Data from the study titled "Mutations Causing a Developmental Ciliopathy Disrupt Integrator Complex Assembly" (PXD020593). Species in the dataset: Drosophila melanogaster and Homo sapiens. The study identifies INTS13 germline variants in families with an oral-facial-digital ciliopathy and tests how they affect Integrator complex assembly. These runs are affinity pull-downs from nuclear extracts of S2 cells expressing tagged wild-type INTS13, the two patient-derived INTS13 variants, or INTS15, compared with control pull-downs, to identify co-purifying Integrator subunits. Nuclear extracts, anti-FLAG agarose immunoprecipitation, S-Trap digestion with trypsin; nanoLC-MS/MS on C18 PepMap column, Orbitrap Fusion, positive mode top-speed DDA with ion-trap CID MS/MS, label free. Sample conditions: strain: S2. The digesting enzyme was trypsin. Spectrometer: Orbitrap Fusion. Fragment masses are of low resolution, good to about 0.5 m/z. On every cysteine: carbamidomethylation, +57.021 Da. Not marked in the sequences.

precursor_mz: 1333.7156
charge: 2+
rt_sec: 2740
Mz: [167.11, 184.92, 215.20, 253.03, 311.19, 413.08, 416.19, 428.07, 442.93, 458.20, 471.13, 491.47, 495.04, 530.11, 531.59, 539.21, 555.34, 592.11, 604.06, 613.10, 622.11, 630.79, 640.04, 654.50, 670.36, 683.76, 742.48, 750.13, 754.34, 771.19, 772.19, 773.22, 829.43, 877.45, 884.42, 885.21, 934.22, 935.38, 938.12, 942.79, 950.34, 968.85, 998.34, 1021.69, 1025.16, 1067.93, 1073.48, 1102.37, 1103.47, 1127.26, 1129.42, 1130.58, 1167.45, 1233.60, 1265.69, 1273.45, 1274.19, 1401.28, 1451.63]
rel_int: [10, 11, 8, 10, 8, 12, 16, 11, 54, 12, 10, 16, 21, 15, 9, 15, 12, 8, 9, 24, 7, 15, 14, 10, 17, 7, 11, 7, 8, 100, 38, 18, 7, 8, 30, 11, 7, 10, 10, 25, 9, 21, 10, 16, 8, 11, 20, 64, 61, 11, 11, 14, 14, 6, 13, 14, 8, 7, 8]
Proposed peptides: {"[+42.0106]-ATEVSQLLLAVVQGIPAGATNDDLTK": "fairly high"}
Modifications: acetylation on the N-terminus; Formula: C116H196N30O41; Calculated mass: 2665.4174 Da; Share of listed intensity explained: 39%; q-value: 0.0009; Protein: DNA-directed RNA polymerase III subunit RPC6 (Polr3F, Q9VD25); Location: 2-27; Residues the ladder does not order: A1-V4, Q6-L7, L9-V11, V12-G14, P16-A17, A19-K26
Explained peaks: y8 at 877.45; y9 +G at 934.22; y11 +PA at 1102.37; y15++ at 750.13; b4 at 442.93; b5 +S at 530.11; b7 +QL at 771.19; b8 +L at 884.42; b11 +LAV at 1167.45; b14 +VQG at 1451.63; y4-H2O at 458.20; b6-H2O at 640.04; b7-NH3 at 754.34; b7 iso1 at 772.19